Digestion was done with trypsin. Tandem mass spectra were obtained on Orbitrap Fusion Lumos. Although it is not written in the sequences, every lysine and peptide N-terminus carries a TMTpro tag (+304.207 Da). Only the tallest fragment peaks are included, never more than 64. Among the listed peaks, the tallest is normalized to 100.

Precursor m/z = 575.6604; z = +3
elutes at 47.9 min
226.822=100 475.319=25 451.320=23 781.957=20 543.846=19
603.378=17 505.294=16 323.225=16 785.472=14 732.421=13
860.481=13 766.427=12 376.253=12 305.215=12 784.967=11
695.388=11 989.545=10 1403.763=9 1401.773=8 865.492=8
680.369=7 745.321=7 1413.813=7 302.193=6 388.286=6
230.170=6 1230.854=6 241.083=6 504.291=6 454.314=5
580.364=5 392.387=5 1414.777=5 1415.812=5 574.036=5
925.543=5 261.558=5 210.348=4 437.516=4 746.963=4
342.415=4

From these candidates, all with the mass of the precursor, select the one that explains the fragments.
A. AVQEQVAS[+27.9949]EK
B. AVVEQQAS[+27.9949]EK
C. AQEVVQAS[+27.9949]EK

Best fit: A

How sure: fairly confident, 90%
Fragment assignments: y1 451.320, y2 580.364, y3 695.388, y4 766.427, y5 865.492, b1 376.253, b2 475.319, b3 603.378, b4 732.421, b5 860.481, cleaved tag 305.215